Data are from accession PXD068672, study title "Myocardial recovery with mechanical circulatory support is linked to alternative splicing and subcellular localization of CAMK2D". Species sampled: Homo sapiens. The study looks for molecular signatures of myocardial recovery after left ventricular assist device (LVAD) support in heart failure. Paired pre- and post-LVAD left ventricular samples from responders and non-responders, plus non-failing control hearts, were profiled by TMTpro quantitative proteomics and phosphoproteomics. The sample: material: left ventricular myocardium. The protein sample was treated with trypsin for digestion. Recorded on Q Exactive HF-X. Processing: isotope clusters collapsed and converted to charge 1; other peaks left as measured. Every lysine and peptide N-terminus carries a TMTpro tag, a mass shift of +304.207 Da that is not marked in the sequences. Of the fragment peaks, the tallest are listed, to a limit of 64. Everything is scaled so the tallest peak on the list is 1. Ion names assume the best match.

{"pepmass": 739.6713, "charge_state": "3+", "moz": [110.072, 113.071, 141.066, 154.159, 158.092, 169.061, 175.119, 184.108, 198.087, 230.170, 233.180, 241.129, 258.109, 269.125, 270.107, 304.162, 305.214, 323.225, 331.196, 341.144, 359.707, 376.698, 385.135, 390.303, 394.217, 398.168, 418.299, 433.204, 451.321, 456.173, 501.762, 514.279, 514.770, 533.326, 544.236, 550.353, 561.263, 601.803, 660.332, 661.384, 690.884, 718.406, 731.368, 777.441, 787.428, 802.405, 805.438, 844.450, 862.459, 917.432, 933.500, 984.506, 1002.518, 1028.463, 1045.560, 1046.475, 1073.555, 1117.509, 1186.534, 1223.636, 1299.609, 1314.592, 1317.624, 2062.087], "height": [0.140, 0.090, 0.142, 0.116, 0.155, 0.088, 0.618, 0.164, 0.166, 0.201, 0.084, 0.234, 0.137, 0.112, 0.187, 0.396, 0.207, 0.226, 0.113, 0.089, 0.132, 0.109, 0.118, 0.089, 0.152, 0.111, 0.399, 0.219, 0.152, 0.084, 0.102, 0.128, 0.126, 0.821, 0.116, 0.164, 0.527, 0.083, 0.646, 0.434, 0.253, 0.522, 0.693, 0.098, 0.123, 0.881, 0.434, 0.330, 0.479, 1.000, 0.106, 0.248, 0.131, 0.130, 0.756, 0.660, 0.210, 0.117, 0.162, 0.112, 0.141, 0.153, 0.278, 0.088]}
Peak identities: y1 +R (175.119), y2 +E (304.162), y3 +E (433.204), y4 +Q (561.263), y5 +V (660.332), y6 +A (731.368), y7 +A (802.405), y8 +D (917.432), y9 +E (1046.475), y10 +A (1117.509), b1 +L (418.299), b2 +D (533.326), b3 +Q (661.384), b4 +G (718.406), b5 +S (805.438), b6 +G (862.459), b7 +A (933.500), y1-17 (158.092), y4-17 (544.236), y9-18 (1028.463), y11-98 (1186.534), y13-98 (1314.592), b5-18 (787.428), b6-18 (844.450), b8-98 (1002.518), b9-98 (1073.555), b11-98 (1317.624), a1 (390.303), a5 (777.441), internal QE (258.109), whole tag (305.214)
Assignment: LDQGSGAS(ph)AEDAAVQEER
Match probability: 0.99
Chemical formula: C80[13C]7H143N24[15N]2O39P; Precursor error: +0.1 ppm; Explained intensity: 68%; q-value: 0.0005; Protein match: Perilipin-4 (PLIN4, Q96Q06); Observed mass: 2215.992 Da; Residues the ladder does not order: none